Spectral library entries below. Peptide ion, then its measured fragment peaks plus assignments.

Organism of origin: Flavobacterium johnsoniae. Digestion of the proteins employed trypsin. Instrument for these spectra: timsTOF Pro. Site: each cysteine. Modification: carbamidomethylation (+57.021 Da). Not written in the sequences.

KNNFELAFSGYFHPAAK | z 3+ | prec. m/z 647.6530
268.107;0.071
269.119;0.075
317.155;0.060 b5++
347.171;0.061
351.207;0.062
365.179;0.077 b6-NH3++
374.135;0.064
380.193;0.042
383.187;0.127
386.239;0.326 y4
394.711;0.064
408.025;0.063
409.216;0.069 b7++
450.720;0.042
452.157;0.041
452.217;0.056
463.187;0.031
467.237;0.054
475.236;0.064
479.249;0.058
480.175;0.047
480.236;0.113 y9-H2O++
490.249;0.066
490.273;0.056
516.174;0.042
517.264;0.066 b9-H2O++
521.306;0.059
523.296;0.035 y5
526.769;0.051
527.256;0.037
545.766;0.061 b10-H2O++
546.273;0.085
554.286;0.059
564.247;0.056
569.253;0.064
570.190;0.055
570.274;0.031
580.304;0.070
587.287;0.038
591.295;0.192
591.311;0.062
592.244;0.030
593.242;0.042
593.759;0.070
596.274;0.034
597.279;0.107
598.309;0.218 y11++
606.748;0.040
608.285;0.069
615.304;0.078
617.301;0.038
629.228;0.045
630.325;0.034
633.302;0.212 b5
635.308;0.037
636.274;0.033
638.821;0.057
639.306;0.076
640.295;0.065
641.999;0.065
642.308;0.065
644.376;0.044
649.286;0.037
649.330;0.077
670.363;0.242 y6
671.388;0.036
673.322;0.033
689.326;0.040
711.339;0.045
721.323;0.032
722.353;0.054
726.334;0.031
734.898;0.042
746.385;0.100 b6
746.413;0.047
756.410;0.054
778.868;0.074
799.408;0.171 b7-H2O
805.047;0.063
809.362;0.058
811.363;0.046
817.421;0.313 b7
833.434;0.133 y7
884.934;0.060
890.452;0.363 y8
899.421;0.044
914.419;0.538
954.501;0.042
965.505;0.063
970.447;0.061
977.492;0.056 y9
978.476;0.208
978.502;0.082
1003.524;0.034
1027.498;0.035
1108.544;0.043 b10
1124.561;0.688 y10
1168.563;0.038
1254.593;0.090 b11-NH3
1940.972;1.000 prec
Confidence: good, 90%

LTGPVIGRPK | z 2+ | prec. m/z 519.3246
254.144;0.086
314.965;0.071
327.211;0.120
367.235;0.110 internal-GPVI
412.264;0.141 y8++
412.766;0.157
413.935;0.057
425.271;0.100
441.270;0.069
457.287;0.292 y4
462.785;0.547 y9++
467.785;0.141
480.300;0.298
482.705;0.080
501.802;0.118
503.257;0.165
553.366;0.153
555.371;0.088
570.371;0.931 y5
575.086;0.063
580.350;0.151
581.369;0.063 b6
638.393;0.063 b7
652.409;0.096 y6-NH3
669.420;0.080
669.442;0.127 y6
695.418;0.086
734.448;0.088
766.492;0.639 y7
823.513;1.000 y8
865.446;0.027
924.565;0.059 y9
Confidence: firm, 99%

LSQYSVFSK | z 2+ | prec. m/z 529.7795
233.152;0.062
233.171;0.166
234.139;0.055
244.164;0.070
350.151;0.078
350.171;0.122 internal-YSV
363.198;0.062 y3-H2O
374.131;0.062
381.212;0.725 y3
409.184;0.045
412.699;0.116
420.709;0.078 y7-H2O++
421.836;0.057
433.206;0.261
434.718;0.060
442.162;0.043
443.188;0.072
445.384;0.018
448.179;0.055
455.794;0.035
462.207;0.137
462.281;0.070
464.251;0.019
467.196;0.072
473.195;0.076
473.233;0.096 y8++
480.276;0.256 y4
489.236;0.057
490.249;0.095
498.243;0.053
502.579;0.103
503.176;0.060
512.260;0.142
522.272;0.100
524.253;0.072
527.277;0.051
548.278;0.058
553.280;0.089
554.301;0.084
555.289;0.077
556.230;0.069
561.260;0.089 b5-H2O
567.312;0.164 y5
575.284;0.045
606.280;0.057
608.274;0.078
608.295;0.135
614.268;0.078
625.299;0.100
626.313;0.138
633.274;0.022
648.338;0.049
660.336;0.039 b6-H2O
672.271;0.060
676.313;0.050
680.322;0.078
685.303;0.054
696.354;0.018
712.323;0.057
712.357;0.073 y6-H2O
713.384;0.066
729.995;0.043
730.351;0.042
730.378;0.858 y6
730.402;0.060
732.380;0.269
732.719;0.018
733.294;0.068
733.341;0.062
735.328;0.077
748.396;0.024
757.172;0.042
780.300;0.057
789.385;0.058
797.335;0.245
800.363;0.077
826.389;0.051
830.413;0.045
832.422;0.077
836.397;0.073
840.450;0.032
841.396;0.130
841.415;0.020 y7-NH3
856.387;0.091
858.437;0.547 y7
858.505;0.022
873.410;0.133
875.392;0.038
885.414;0.051
888.425;0.161
912.380;0.038
927.456;0.038 y8-H2O
928.441;0.131 y8-NH3
929.439;0.141 y8-NH3 13C
945.469;1.000 y8
955.455;0.058
964.537;0.039
1027.416;0.055
Confidence: firm, 99%